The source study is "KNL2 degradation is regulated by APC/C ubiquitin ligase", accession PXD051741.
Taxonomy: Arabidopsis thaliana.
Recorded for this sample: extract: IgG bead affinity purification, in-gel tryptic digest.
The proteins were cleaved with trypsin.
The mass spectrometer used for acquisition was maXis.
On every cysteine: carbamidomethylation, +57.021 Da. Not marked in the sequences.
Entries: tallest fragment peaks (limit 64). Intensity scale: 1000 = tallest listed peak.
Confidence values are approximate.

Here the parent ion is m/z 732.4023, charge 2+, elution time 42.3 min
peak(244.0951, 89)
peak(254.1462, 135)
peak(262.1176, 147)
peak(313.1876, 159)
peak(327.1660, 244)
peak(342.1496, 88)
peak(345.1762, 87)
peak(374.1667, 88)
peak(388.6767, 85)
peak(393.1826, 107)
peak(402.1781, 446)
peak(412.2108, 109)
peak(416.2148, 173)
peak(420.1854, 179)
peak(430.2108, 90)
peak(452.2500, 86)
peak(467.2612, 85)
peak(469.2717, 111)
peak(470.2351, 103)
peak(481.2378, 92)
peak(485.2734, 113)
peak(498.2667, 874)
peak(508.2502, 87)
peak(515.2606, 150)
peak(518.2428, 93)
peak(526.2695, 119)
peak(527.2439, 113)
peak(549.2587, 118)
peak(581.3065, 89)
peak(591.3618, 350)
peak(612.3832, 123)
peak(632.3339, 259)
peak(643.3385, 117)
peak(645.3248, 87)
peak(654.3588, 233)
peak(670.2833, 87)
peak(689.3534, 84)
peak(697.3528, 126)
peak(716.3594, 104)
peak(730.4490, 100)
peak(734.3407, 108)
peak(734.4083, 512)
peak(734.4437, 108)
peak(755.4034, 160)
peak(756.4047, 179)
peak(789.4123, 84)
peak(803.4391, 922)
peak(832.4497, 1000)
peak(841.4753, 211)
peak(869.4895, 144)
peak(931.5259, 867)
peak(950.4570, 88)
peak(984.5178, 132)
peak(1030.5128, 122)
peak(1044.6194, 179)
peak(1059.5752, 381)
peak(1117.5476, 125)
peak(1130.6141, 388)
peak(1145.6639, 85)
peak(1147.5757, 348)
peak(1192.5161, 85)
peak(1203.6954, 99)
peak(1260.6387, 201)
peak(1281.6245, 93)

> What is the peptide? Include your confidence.
1. NFGTIKPDGVFLR	confident, 99%

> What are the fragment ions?
262.1176 [b2], 402.1781 [b4-H2O], 420.1854 [b4], 515.2606 [b5-H2O], 591.3618 [y5], 689.3534 [y6-NH3], 803.4391 [y7], 931.5259 [y8], 1044.6194 [y9], 1145.6639 [y10]

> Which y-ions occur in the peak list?
y5, y7, y8, y9 and y10.

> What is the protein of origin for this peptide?
Uncharacterized protein (AN1_LOCUS24596, A0A5S9YAR6), residues 343 to 355 (not unique: other genes encoding it, 3).